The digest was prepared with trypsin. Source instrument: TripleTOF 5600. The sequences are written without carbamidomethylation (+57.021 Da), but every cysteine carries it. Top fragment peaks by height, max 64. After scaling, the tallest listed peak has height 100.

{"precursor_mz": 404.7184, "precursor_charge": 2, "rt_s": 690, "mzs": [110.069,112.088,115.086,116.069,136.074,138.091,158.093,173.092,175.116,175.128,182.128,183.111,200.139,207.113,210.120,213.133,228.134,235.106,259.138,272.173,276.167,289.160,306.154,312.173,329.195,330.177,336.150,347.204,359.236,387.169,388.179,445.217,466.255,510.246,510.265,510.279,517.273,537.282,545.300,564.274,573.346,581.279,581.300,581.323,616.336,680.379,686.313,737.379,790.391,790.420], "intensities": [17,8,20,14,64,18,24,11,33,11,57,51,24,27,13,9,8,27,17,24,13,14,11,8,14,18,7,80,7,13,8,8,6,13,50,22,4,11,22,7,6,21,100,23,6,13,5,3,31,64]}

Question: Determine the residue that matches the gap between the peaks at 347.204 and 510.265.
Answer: The difference is 163.061, which corresponds to tyrosine (Y), residue mass 163.063.

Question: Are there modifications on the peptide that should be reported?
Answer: No reportable modification.

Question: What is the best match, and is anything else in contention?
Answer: QVAYATR
Match probability: 99%

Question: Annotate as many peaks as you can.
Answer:
175.116,y1+ +R
276.167,y2+ +T
347.204,y3+ +A
510.265,y4+ +Y
581.300,y5+ +A
680.379,y6+ +V
228.134,b2+ +QV
158.093,y1-NH3+
259.138,y2-NH3+
329.195,y3-H2O+
330.177,y3-NH3+
564.274,y5-NH3+
210.120,b2-H2O+
445.217,b4-NH3+
200.139,a2+
173.092,AT internal
207.113,AY-CO internal
235.106,AY internal
336.150,YAT internal
112.088,Imm-R-NH3
136.074,Imm-Y

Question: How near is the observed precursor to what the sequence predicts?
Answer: Compared with the calculated m/z (404.7192), the error amounts to -2.0 ppm.

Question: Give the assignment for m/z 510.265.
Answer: The peak at m/z 510.265 is the ion y4+, which here means the last 4 residues (YATR), charge 1+.